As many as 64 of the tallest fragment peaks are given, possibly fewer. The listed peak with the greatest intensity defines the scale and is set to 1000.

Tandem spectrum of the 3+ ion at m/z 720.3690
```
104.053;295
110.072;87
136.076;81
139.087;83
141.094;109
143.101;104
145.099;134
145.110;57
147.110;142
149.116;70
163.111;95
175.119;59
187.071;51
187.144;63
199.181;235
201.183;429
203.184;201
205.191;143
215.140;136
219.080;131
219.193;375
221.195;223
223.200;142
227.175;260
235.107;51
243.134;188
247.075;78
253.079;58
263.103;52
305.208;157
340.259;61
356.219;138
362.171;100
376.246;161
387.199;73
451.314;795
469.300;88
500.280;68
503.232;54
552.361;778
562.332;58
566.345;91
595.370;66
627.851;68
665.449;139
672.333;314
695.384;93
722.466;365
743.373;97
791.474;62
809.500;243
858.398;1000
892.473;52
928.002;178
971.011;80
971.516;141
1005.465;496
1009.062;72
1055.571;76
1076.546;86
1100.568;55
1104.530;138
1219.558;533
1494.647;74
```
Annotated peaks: 451.314 -> y1 | 552.361 -> y2 | 665.449 -> y3 | 722.466 -> y4 | 809.500 -> y5 | 1055.571 -> y7 | 387.199 -> b3 | 500.280 -> b4 | 672.333 -> b6 | 743.373 -> b7 | 858.398 -> b8 | 1005.465 -> b9 | 503.232 -> b9 2+ | 1104.530 -> b10 | 1219.558 -> b11 | 1494.647 -> b14 | 187.071 -> internal DA | 187.144 -> internal LT-CO | 215.140 -> internal LT | 219.080 -> internal MS | 235.107 -> internal DF-CO | 243.134 -> internal EL | 247.075 -> internal DM | 263.103 -> internal DF | 362.171 -> internal DFV | 104.053 -> imm M
Candidates:
1. RTELGDADFVDMSGLTK(itraq8), probability 0.99
Modifications: an iTRAQ 8-plex tag on K17
Precursor mass error: -1.4 ppm
Explained intensity: 57%
Backbone bonds with an ion: 13 of 16
Neutral mass: 2158.085 Da
Residues whose order the peaks leave open: R1-E3, G5-D6

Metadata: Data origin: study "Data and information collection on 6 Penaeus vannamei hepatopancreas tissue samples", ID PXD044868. The sample was prepared from Penaeus vannamei. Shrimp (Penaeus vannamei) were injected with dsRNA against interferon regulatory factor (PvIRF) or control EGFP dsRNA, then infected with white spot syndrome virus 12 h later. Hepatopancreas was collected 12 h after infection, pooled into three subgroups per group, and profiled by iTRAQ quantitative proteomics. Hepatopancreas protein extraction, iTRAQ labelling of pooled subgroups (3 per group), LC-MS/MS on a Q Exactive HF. Protease for the digest: trypsin. The mass spectrometer was Q Exactive HF.